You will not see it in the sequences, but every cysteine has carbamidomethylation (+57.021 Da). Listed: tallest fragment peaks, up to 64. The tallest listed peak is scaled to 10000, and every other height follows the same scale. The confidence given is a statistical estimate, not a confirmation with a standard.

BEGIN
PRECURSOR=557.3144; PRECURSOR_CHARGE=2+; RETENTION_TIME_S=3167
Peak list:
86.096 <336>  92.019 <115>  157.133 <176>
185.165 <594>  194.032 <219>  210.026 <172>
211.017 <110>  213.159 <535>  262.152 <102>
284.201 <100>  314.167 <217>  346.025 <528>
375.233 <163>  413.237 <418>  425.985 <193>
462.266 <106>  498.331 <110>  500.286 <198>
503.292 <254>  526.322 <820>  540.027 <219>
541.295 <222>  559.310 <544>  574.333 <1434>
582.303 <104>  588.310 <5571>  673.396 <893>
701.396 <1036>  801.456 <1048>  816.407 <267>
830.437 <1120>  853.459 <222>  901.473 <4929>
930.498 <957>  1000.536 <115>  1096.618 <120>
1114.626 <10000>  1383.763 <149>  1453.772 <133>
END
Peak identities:
588.310	y5
701.396	y6 +L
830.437	y7 +E
901.473	y8 +A
1000.536	y9 +V
213.159	b2 +LV
284.201	b3 +A
413.237	b4 +E
526.322	b5 +L
185.165	a2
498.331	a5
86.096	imm(L/I)
Interpretation: LVAELPQSTR
How sure: firm, 99%
Close rivals: none
Modifications: none | Calculated mass: 1112.6190 Da | Cleavages seen: 5 of 9 | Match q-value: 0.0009 | Neutral mass: 1112.614 Da | Order taken from the database: P6-R10

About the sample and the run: Sample source (organism): Pseudomonas fluorescens. Experimental condition: material: cells; medium: BHI broth; time: 24 h growth; extract: whole-cell lysate, tryptic digest. Digestion of the proteins employed trypsin. Acquisition was done on TripleTOF 6600.